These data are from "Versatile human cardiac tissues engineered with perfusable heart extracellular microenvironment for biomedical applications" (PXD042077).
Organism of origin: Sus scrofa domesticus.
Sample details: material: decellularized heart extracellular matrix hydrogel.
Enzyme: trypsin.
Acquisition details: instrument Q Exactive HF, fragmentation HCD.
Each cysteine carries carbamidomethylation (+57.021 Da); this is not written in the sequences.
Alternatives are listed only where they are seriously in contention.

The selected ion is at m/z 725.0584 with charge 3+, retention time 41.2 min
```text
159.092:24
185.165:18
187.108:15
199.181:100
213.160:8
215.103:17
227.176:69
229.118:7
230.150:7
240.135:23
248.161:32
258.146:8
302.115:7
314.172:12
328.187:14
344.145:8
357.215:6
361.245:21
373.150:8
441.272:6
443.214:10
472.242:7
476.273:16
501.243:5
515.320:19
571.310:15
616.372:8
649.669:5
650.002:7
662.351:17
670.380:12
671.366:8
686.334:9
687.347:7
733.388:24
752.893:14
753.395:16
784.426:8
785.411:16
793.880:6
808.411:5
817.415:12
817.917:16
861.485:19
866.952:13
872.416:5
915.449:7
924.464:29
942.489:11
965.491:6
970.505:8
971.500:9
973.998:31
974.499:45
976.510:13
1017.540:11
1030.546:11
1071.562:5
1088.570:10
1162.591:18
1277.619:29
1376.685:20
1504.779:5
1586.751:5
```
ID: ILVDVEKVDWDKAWDITK
Estimated confidence: 99%
Formula: C101H157N23O30 | Calculated monoisotopic mass: 2172.1467 Da | Matched intensity: 82% | Bonds covered: 16 of 17 | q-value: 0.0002 | Measured neutral mass: 2172.153 Da | Order not fixed by the main ion series: T17-K18
Matched peaks:
| m/z | ion |
|---|---|
| 159.09 | imm W |
| 185.17 | int LV-CO |
| 187.11 | int VD-CO |
| 199.18 | a2 |
| 213.16 | int LV |
| 215.10 | int VD |
| 227.18 | b2 |
| 229.12 | int VE |
| 230.15 | y2-H2O |
| 240.14 | int EK-H2O |
| 248.16 | y2 |
| 258.15 | int EK |
| 302.12 | int DW |
| 314.17 | int VDV |
| 328.19 | int LVD |
| 344.15 | int DVE |
| 357.22 | int VEK |
| 361.25 | y3 |
| 373.15 | int AWD |
| 441.27 | b4 |
| 443.21 | int VDVE |
| 472.24 | int DVEK |
| 476.27 | y4 |
| 501.24 | int WDKA |
| 649.67 | y16+++ |
| 650.00 | y16+++ iso1 |
| 662.35 | y5 |
| 733.39 | y6 |
| 752.89 | y12++ |
| 753.40 | y12++ iso1 |
| 808.41 | y13-H2O++ |
| 817.42 | y13++ |
| 817.92 | y13++ iso1 |
| 861.49 | y7 |
| 866.95 | y14++ |
| 924.46 | y15++ |
| 965.49 | y16-NH3++ |
| 974.00 | y16++ |
| 974.50 | y16++ iso1 |
| 976.51 | y8 |
| 1030.55 | y17++ |
| 1162.59 | y9 |
| 1277.62 | y10 |
| 1376.69 | y11 |
| 1504.78 | y12 |